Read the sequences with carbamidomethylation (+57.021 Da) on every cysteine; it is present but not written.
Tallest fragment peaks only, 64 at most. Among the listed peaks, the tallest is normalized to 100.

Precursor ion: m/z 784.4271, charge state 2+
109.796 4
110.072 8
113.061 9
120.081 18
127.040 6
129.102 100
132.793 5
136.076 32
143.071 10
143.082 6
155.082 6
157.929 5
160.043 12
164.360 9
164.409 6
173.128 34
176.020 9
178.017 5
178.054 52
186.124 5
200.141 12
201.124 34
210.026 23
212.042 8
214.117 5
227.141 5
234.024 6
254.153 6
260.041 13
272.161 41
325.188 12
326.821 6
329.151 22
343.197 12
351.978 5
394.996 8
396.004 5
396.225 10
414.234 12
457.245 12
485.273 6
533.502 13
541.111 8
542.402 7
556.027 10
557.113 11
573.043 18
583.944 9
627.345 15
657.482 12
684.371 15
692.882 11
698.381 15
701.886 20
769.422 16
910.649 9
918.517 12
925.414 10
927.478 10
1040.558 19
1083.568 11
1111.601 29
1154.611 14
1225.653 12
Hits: {"SLAAAAGKQELAKYF": "confident, 99%"}
Precursor error: -0.6 ppm
Intensity explained: 46%
Cleavages seen: 10 of 14
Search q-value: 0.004
Protein: Somatostatin (SST, P61278)
Species: Homo sapiens
Neutral mass: 1566.840 Da
Stretches of unproven order: S1-L2, G7-E10
Explained peaks: [(329.151, "y2"), (457.245, "y3"), (1083.568, "y9"), (1154.611, "y10"), (1225.653, "y11"), (684.371, "y13++"), (201.124, "b2"), (272.161, "b3"), (343.197, "b4"), (414.234, "b5"), (485.273, "b6"), (927.478, "b10"), (1040.558, "b11"), (1111.601, "b12"), (701.886, "b14++"), (254.153, "b3-H2O"), (325.188, "b4-H2O"), (396.225, "b5-H2O"), (692.882, "b14-H2O++"), (173.128, "a2"), (143.082, "int AA"), (186.124, "int GK"), (200.141, "int AK"), (214.117, "int AAA"), (120.081, "Imm-F"), (136.076, "Imm-Y")]

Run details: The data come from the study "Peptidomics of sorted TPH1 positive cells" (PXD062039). Species of origin: Homo sapiens. Undigested sample; no protease applied. Spectra were acquired on Q Exactive.